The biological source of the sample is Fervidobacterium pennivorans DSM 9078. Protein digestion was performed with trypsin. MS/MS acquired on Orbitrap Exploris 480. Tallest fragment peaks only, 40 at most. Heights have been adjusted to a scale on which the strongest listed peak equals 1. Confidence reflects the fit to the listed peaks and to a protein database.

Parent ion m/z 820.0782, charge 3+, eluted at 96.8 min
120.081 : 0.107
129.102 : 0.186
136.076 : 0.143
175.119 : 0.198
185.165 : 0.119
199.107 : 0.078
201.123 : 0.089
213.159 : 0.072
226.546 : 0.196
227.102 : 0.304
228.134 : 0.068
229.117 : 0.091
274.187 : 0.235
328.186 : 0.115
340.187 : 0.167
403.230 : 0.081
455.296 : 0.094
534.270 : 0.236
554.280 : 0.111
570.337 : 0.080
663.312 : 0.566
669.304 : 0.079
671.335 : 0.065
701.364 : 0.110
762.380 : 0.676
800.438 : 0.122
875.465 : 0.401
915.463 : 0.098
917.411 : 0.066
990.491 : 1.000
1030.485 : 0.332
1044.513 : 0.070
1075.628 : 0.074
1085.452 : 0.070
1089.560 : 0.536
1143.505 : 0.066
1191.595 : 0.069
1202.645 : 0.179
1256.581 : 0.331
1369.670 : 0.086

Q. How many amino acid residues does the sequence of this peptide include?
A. Length: 21 residues.

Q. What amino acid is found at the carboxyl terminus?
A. R, arginine.

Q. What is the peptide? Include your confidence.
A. INKVDMVDDPELVDLVEMEVR
Estimated confidence: secure
Could also be: none

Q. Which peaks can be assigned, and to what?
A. {"175.119": "y1", "274.187": "y2", "403.230": "y3", "534.270": "y4", "663.312": "y5", "762.380": "y6", "875.465": "y7", "990.491": "y8", "1089.560": "y9", "1202.645": "y10", "228.134": "b2", "455.296": "b4", "701.364": "b6", "800.438": "b7", "915.463": "b8", "1030.485": "b9", "1256.581": "b11", "1369.670": "b12", "185.165": "int. LV-CO", "199.107": "int. PE-CO", "201.123": "int. DL-CO", "213.159": "int. LV", "227.102": "int. PE", "229.117": "int. DL", "328.186": "int. LVD", "340.187": "int. PEL", "554.280": "int. PELVD"}

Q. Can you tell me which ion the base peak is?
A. m/z 990.491 = y8; the last 8 residues (DLVEMEVR), charge 1+.

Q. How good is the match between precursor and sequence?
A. -0.1 ppm, based on a calculated m/z of 820.0783.